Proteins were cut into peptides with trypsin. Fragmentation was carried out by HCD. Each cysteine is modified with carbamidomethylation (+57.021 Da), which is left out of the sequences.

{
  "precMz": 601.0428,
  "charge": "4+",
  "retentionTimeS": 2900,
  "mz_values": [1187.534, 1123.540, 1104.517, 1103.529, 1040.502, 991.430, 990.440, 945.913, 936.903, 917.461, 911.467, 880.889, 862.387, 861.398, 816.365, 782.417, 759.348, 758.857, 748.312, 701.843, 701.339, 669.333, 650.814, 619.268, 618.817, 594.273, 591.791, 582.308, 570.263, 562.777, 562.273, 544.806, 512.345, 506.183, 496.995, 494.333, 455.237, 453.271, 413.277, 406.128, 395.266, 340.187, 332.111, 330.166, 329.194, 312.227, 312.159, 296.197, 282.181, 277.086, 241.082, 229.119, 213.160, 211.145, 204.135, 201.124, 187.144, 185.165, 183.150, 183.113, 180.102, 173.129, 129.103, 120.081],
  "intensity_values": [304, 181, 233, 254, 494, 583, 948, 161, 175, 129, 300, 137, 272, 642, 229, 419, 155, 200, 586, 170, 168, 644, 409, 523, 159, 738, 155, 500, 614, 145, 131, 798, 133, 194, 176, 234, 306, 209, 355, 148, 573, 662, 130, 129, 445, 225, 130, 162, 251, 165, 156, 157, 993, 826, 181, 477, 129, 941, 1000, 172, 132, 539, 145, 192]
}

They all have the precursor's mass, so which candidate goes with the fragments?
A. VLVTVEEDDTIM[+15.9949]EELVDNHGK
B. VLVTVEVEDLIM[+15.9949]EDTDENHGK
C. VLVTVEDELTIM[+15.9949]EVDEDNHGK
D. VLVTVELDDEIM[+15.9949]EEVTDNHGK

Option A.

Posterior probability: 99%
Matched peaks: 204.14 = y(2) +GK; 455.24 = y(4) +NH; 570.26 = y(5) +D; 669.33 = y(6) +V; 782.42 = y(7) +L; 911.47 = y(8) +E; 1040.50 = y(9) +E; 1187.53 = y(10) +M[+15.9949]; 594.27 = y(10)^2+; 650.81 = y(11)^2+ +I; 701.34 = y(12)^2+ +T; 758.86 = y(13)^2+ +D; 816.37 = y(14)^2+ +D; 880.89 = y(15)^2+ +E; 213.16 = b(2) +VL; 312.23 = b(3) +V; 413.28 = b(4) +T; 512.35 = b(5) +V; 129.10 = y(1)-H2O; 1123.54 = y(10)-CH4SO; 562.27 = y(10)-CH4SO^2+; 618.82 = y(11)-CH4SO^2+; 936.90 = y(16)-NH3^2+; 395.27 = b(4)-H2O; 494.33 = b(5)-H2O; 185.17 = a(2); 312.16 = int(TVE-H2O); 330.17 = int(TVE); 332.11 = int(DDT); 406.13 = int(M[+15.9949]EE); 562.78 = y(10)-CH4SO^2+ 13C; 701.84 = y(12)^2+ 13C